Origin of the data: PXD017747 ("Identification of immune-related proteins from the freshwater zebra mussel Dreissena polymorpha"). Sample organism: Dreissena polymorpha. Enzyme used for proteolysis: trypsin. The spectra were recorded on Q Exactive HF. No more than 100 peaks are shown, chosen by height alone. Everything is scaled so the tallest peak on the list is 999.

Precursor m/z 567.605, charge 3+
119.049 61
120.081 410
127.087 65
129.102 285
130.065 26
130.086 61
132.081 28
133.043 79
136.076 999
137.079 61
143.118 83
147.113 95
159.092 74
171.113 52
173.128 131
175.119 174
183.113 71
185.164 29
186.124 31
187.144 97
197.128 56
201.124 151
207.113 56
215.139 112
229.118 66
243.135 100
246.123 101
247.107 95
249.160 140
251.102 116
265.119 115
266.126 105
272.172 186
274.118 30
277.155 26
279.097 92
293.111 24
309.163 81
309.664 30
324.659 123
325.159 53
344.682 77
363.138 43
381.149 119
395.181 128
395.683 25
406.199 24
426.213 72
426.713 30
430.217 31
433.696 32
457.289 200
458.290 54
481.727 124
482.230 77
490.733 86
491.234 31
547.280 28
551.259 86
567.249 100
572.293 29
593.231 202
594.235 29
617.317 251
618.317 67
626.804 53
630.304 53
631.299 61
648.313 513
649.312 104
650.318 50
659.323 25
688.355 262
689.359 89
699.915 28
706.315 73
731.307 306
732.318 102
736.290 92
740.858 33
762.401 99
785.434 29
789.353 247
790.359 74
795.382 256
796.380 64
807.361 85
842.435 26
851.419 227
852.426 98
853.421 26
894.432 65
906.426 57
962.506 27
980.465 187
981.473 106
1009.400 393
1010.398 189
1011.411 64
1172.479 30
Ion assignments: 175.119 y1+ +R, 551.259 y4+ +TC(pam)T, 648.313 y5+ +P, 324.659 y5++, 795.382 y6+ +F, 266.126 b2+ +HQ, 381.149 b3+ +D, 593.231 b5+ +PD, 706.315 b6+ +I, 807.361 b7+ +T, 906.426 b8+ +V, 630.304 y5-H2O+, 363.138 b3-H2O+, 789.353 b7-H2O+, 395.181 b7-H2O++, 120.081 imm. F, 325.159 y5++ 13C, 395.683 b7-H2O++ 13C, 594.235 b5+ 13C, 649.312 y5+ 13C, 650.318 y5+ 13C2, 790.359 b7-H2O+ 13C, 796.380 y6+ 13C
Putative peptide: HQDPDITVFPTC(pam)TR 70%
Measured neutral mass: 1699.793 Da